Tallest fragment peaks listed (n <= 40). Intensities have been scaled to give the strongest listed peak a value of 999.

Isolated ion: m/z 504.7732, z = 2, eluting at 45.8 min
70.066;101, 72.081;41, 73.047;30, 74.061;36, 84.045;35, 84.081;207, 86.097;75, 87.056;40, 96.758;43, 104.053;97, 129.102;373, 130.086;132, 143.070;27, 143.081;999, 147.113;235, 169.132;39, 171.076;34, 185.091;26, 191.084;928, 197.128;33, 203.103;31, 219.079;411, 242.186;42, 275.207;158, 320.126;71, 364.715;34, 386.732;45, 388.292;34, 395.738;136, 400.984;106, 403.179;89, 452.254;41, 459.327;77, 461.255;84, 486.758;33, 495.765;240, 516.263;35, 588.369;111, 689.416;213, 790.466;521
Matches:
1. SMTTEALKK, probability 99%
Calculated mass: 1007.5321 Da
Precursor error: -0.3 ppm
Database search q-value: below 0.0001
Source protein: Citrate synthase (TRIADDRAFT_54073, B3RR13)
Order not fixed by the main ion series: none
Annotated peaks: 74.061 = immonium T | 84.045 = immonium E-H2O | 84.081 = immonium K-NH3 | 86.097 = immonium L/I | 104.053 = immonium M | 129.102 = y1-H2O+ | 130.086 = y1-NH3+ | 147.113 = y1+ | 185.091 = TT-H2O internal | 191.084 = a2+ | 203.103 = TT internal | 219.079 = b2+ | 242.186 = LK internal | 275.207 = y2+ | 320.126 = b3+ | 386.732 = y7-H2O++ | 388.292 = y3+ | 395.738 = y7++ | 403.179 = TTEA internal | 452.254 = y8-H2O++ | 459.327 = y4+ | 461.255 = y8++ | 495.765 = parent-H2O++ | 588.369 = y5+ | 689.416 = y6+ | 790.466 = y7+

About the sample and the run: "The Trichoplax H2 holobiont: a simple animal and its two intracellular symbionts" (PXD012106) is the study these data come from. Origin (species): Trichoplax sp. H2. Conditions of this sample: material: whole animals. Peptides were produced with trypsin as the protease. Acquired on Q Exactive with HCD.